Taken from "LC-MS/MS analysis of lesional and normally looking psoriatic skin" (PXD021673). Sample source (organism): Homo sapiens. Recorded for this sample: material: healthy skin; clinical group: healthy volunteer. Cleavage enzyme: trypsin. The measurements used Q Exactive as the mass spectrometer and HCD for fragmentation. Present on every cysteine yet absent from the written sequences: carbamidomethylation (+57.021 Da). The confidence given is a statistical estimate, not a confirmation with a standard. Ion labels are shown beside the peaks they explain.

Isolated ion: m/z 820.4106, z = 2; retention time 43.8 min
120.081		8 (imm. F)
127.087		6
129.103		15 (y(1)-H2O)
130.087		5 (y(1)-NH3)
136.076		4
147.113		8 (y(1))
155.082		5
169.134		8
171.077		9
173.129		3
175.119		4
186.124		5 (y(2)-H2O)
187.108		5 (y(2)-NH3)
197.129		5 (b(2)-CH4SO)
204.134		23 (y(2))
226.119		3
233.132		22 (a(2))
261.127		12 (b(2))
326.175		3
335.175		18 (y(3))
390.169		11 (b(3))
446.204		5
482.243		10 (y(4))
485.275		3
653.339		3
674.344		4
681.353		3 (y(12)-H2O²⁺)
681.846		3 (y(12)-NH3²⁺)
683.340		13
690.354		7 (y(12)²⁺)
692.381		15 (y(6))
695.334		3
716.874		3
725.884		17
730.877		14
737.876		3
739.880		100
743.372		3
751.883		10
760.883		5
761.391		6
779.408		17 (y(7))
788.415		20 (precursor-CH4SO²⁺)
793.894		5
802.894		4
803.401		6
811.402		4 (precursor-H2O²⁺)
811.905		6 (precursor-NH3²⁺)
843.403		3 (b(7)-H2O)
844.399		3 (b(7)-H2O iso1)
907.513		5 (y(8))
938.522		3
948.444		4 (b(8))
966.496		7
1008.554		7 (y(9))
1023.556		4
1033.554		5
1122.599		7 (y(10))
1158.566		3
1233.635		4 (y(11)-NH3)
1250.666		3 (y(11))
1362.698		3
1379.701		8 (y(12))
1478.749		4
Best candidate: M(ox)IEQNTKSPLFMGK
Confidence: 99%
Alternatives: none in contention
Formula: C71H118N18O22S2
Calculated mass: 1638.8109 Da
Precursor mass error: -2.6 ppm
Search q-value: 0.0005
Termini: one end was not made by the enzyme